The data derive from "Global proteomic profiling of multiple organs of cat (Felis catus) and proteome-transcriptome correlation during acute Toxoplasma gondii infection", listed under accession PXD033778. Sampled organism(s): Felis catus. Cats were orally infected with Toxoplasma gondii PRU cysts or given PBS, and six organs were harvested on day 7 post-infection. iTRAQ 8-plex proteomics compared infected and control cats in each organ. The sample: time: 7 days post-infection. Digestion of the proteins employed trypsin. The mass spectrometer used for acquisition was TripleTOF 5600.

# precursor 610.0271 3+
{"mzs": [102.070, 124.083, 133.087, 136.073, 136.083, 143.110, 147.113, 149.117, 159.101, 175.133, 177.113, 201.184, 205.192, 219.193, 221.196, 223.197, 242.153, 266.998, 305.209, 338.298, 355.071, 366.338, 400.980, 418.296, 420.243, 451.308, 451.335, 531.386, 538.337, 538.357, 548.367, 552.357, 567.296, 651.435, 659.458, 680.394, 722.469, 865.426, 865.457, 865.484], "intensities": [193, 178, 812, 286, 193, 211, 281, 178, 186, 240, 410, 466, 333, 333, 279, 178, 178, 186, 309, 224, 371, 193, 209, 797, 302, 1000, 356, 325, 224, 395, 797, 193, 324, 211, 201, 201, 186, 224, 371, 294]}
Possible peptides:
#1 [iTRAQ8plex]-DFLAGGVAAAISK[iTRAQ8plex] - 90%
Molecular formula: C69[13C]14H138N20[15N]2O23
Mass error: -6.6 ppm
Intensity explained: 12%
Backbone bonds with an ion: 6 of 12
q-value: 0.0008
Residues the ladder does not order: F2-L3, A4-G6, V7-A9, S12-K13
Peak assignments: 420.24 = b1, 538.36 = y2, 651.44 = y3, 680.39 = b3, 722.47 = y4, 865.48 = b6